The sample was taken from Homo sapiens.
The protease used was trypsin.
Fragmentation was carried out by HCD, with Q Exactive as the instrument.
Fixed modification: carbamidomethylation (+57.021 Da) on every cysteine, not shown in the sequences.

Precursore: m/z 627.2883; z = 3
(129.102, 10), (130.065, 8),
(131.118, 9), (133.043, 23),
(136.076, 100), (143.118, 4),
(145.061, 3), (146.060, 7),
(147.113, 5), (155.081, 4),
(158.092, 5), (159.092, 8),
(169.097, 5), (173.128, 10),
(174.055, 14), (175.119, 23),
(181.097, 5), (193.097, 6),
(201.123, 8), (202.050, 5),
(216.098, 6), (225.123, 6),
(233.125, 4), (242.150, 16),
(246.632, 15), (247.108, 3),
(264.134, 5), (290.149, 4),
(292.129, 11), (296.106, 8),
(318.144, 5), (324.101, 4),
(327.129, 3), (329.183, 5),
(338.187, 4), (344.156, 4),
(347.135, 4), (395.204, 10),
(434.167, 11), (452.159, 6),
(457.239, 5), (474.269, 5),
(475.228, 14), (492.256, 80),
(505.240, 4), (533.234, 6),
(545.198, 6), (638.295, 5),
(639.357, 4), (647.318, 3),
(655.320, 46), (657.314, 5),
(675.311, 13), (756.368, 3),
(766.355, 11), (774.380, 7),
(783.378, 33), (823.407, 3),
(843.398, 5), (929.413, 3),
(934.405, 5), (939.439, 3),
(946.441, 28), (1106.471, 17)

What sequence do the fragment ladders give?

Given a precursor m/z of 627.2883 and a charge of 3+, the neutral mass equals 1878.843 Da.

With water plus a proton (19.018) as the starting point, the y ladder from the C-terminus reads:
y1 175.119: +156.101 = R
y3 395.204: +220.085 = a gap that may be G + Y (this step gives no order)
y4 492.256: +97.052 = P
y5 655.320: +163.064 = Y
y6 783.378: +128.058 = Q
y7 946.441: +163.063 = Y
y8 1106.471: +160.030 = C(+57.02)
What is left from the last y ion to MH+: 773.38 = residues not identified by this step

Here is the b series, read from the N-terminus and starting from a proton (1.007):
b2 242.150: +241.143 = a gap that may be L/I + Q (this step gives no order)
b3 329.183: +87.033 = S
b ion 457.239: +128.056 = a gap that may be Q, or A + G (this step gives no order)
b ion 675.311: +218.072 = a gap that may be A + M(+15.99), or M + S (this step gives no order)
b ion 774.380: +99.069 = V
b ion 934.405: +160.025 = C(+57.02)

Partial sequence: <gap 241.143>S<gap 128.056><gap 218.072>VCYQYP<gap 220.085>R.

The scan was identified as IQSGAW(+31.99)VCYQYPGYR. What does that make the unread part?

241.143 Da is IQ, whose residues add up to 241.143.
128.056 Da is GA, whose residues add up to 128.059.
218.072 Da is W(+31.99), whose residues add up to 218.069.
220.085 Da is GY, whose residues add up to 220.085.
Its calculated mass is 1878.836 Da, and the precursor gives 1878.843.

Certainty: 90%
Peak assignments:
mz,ion
133.043,imm. C(cam)
136.076,imm. Y
145.061,int. SG
155.081,int. PG
158.092,y(1)-NH3
159.092,imm. W
175.119,y(1)
216.098,int. QS
225.123,b(2)-NH3
242.150,b(2)
246.632,y(4)++
264.134,int. YQ-CO
290.149,int. W(+31.99)V-CO
292.129,int. YQ
296.106,int. CY-CO
318.144,int. W(+31.99)V
324.101,int. CY
329.183,b(3)
344.156,int. QSGA
347.135,int. GAW(+31.99)
395.204,y(3)
434.167,int. SGAW(+31.99)
452.159,int. CYQ
457.239,b(5)
475.228,y(4)-NH3
492.256,y(4)
638.295,y(5)-NH3
647.318,a(6)
655.320,y(5)
675.311,b(6)
756.368,b(7)-H2O
766.355,y(6)-NH3
774.380,b(7)
783.378,y(6)
929.413,y(7)-NH3
934.405,b(8)
946.441,y(7)
1106.471,y(8)